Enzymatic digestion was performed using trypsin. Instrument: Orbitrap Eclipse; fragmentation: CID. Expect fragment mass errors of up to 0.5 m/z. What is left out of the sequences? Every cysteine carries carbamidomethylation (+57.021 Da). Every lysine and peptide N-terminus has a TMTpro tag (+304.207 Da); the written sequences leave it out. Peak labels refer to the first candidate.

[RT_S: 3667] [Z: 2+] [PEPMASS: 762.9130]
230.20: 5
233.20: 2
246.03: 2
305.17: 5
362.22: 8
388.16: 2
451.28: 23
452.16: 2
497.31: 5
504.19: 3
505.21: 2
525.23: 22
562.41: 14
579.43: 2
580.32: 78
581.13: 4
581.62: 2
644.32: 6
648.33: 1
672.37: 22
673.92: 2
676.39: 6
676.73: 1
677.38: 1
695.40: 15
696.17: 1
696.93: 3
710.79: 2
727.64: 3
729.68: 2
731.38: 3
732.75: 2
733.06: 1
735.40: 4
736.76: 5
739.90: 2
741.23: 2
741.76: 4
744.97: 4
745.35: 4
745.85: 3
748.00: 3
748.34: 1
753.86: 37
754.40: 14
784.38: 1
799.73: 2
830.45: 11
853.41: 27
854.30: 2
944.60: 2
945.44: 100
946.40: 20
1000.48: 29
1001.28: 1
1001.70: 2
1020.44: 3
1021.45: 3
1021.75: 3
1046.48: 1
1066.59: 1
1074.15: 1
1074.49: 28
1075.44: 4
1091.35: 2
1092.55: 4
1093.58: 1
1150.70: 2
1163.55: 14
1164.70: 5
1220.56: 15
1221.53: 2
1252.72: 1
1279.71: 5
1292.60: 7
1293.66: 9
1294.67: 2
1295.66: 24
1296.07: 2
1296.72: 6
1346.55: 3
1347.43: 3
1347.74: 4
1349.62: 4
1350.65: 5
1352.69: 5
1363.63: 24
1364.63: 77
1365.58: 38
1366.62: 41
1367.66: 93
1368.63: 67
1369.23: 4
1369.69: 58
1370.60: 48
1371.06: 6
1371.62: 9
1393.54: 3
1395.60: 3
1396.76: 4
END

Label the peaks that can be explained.
945.44 -> b6, 580.32 -> y2, 753.86 -> p-H2O 2+, 1000.48 -> y6, 1074.49 -> b7, 853.41 -> y5, 451.28 -> y1, 672.37 -> b3, 525.23 -> b2, 946.40 -> b6 13C, 695.40 -> y3, 562.41 -> y2-H2O, 1163.55 -> y7, 830.45 -> b5, 362.22 -> b1, 644.32 -> a3, 497.31 -> a2, 1164.70 -> y7 13C, 1075.44 -> b7 13C, 581.13 -> y2 13C, 731.38 -> a4, 452.16 -> y1 13C, 854.30 -> y5 13C

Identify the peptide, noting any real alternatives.
GYFSADEK (prob. 99%)

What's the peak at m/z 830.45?
Peak m/z 830.45 -> b5: the first 5 residues (GYFSA), charge 1+.

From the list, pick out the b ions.
b1, b2, b3, b5, b6 and b7.